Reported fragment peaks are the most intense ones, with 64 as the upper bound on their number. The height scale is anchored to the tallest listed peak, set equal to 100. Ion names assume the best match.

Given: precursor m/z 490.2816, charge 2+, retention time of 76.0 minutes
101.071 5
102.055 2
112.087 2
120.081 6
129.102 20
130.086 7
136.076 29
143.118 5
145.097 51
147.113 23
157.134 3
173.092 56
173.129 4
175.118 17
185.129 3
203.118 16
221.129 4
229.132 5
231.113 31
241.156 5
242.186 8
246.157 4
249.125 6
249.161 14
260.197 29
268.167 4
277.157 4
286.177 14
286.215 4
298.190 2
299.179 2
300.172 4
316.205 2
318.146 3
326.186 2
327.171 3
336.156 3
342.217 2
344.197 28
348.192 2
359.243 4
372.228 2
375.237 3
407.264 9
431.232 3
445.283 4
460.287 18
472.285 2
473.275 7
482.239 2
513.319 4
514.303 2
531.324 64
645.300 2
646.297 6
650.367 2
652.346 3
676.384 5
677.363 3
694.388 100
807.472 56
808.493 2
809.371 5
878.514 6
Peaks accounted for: 694.39: y(6)+, 531.32: y(5)+, 173.09: b(2)+, 807.47: y(7)+, 145.10: a(2)+, 136.08: immonium Y, 175.12: y(1)+, 286.18: b(3)+, 249.16: int(LY-CO), 878.51: y(8)+, 676.38: y(6)-H2O+, 277.16: int(LY), 513.32: y(5)-H2O+, 268.17: b(3)-H2O+, 157.13: int(AL-CO), 677.36: y(6)-NH3+, 185.13: int(AL), 431.23: b(4)-H2O+, 348.19: int(ALY), 514.30: y(5)-NH3+, 112.09: immonium R-NH3
Leading candidate: TALYSVLGR (60%); else TALSYVLGR (15%); else other (25%)

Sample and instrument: Sample: Saccharomyces cerevisiae. Sample details: material: mitochondria. Digested with trypsin. The instrument used was Orbitrap Exploris 480.